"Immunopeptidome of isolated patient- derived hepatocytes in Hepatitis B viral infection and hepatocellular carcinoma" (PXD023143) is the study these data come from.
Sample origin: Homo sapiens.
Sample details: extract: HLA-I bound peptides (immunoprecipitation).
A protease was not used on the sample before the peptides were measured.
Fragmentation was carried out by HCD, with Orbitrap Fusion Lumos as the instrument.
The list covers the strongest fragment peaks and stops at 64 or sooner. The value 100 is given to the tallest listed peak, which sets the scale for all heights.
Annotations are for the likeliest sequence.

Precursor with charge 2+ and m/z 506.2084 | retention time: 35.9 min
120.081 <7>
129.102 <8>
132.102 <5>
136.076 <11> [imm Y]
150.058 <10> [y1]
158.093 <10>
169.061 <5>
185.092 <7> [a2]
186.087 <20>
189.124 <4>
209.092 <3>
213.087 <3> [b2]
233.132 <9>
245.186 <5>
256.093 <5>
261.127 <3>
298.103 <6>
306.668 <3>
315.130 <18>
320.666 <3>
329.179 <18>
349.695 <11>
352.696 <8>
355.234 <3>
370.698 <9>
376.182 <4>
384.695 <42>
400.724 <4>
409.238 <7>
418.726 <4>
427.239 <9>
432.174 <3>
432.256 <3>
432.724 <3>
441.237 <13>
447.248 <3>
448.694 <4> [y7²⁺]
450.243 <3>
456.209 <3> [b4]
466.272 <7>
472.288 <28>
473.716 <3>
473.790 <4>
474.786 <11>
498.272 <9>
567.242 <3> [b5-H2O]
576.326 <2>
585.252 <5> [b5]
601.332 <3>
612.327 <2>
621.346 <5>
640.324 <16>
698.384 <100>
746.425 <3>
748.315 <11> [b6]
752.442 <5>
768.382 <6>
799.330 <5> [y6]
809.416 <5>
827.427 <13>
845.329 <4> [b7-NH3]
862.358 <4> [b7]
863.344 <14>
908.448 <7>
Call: DPDKEYNM
Confidence: probable
Modifications: none
Formula: C42H62N10O17S
Error: +0.7 ppm
Cleavages seen: 6 of 7
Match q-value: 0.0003
Protein: Exocyst complex component 7 (EXOC7, Q9UPT5)
Neutral mass: 1010.402 Da
Stretches of unproven order: D3-K4